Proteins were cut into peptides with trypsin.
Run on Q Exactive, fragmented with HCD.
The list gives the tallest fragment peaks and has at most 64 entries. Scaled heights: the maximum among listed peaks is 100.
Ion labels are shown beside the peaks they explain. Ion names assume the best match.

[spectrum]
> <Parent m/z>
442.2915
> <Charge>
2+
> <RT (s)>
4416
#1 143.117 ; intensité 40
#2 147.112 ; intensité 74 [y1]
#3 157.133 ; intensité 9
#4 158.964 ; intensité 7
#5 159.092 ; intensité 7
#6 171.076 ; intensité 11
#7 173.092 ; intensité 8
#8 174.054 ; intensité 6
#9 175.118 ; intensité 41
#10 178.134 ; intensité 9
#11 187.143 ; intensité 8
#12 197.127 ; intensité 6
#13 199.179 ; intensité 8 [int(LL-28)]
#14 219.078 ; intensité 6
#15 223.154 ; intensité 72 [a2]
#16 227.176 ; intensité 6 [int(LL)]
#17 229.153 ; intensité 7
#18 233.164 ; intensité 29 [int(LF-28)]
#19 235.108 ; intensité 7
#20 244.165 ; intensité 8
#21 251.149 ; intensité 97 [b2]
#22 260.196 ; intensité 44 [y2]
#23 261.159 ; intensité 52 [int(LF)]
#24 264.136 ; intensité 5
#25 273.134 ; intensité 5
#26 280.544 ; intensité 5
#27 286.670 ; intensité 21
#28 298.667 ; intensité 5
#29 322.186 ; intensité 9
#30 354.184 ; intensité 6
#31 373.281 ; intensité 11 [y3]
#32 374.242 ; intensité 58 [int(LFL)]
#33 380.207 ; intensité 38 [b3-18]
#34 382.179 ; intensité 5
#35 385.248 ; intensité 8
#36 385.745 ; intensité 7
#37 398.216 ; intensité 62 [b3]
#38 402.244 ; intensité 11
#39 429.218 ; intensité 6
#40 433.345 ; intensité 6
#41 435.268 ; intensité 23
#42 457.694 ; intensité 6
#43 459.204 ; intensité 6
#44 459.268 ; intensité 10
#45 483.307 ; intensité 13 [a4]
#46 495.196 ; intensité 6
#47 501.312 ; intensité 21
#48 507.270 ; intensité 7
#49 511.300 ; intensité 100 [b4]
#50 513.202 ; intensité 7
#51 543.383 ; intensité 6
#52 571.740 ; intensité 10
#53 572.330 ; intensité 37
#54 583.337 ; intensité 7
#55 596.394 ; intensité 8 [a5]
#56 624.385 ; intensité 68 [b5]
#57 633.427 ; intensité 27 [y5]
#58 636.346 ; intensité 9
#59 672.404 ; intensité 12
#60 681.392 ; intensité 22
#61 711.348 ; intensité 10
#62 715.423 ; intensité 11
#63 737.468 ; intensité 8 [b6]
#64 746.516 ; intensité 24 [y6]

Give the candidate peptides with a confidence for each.
HLFLLLK, probability 0.99

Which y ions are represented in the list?
y1, y2, y3, y5 and y6.

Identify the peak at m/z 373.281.
At m/z 373.281: y3, corresponding to the last 3 residues (LLK), charge 1+.

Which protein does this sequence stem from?
UTP20 small subunit processome component (Utp20, F1LXT3), residues 2165 to 2171.

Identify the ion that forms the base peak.
m/z 511.300 is due to b4, that is, the first 4 residues (HLFL), charge 1+.